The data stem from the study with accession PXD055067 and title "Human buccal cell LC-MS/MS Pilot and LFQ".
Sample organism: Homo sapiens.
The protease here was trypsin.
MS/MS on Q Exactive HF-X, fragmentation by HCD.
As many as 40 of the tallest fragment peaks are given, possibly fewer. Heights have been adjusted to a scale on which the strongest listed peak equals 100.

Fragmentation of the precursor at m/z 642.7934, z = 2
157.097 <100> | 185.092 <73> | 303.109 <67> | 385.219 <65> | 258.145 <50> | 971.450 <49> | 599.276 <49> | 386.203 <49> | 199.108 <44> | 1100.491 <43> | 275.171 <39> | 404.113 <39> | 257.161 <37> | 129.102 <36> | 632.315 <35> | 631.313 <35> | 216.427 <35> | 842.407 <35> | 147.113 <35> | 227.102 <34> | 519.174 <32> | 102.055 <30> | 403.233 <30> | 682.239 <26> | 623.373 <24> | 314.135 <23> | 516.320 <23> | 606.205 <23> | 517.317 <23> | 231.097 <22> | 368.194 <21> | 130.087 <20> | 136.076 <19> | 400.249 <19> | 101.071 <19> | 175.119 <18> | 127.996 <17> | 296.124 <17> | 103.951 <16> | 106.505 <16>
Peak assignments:
147.11,y1 +K
275.17,y2 +Q
403.23,y3 +Q
842.41,y6 +M[+31.9898]YI
971.45,y7 +E
1100.49,y8 +E
599.28,y9^2+ +P
185.09,b2 +SP
314.14,b3 +E
606.21,b5 +EM[+31.9898]
129.10,y1-H2O
130.09,y1-NH3
257.16,y2-H2O
258.15,y2-NH3
385.22,y3-H2O
386.20,y3-NH3
296.12,b3-H2O
157.10,a2
199.11,int PE-CO
227.10,int PE
519.17,int PEEM[+31.9898]
682.24,int PEEM[+31.9898]Y
101.07,imm(Q)
102.06,imm(E)
136.08,imm(Y)
Interpretation: SPEEM[+31.9898]YIQQK
Confidence: fairly confident, 90%
Monoisotopic mass: 1283.5704 Da | Intensity explained: 70% | Cleavages seen: 8 of 9 | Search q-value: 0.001 | Protein's organism: Homo sapiens | Order not shown by the fragments: Y6-I7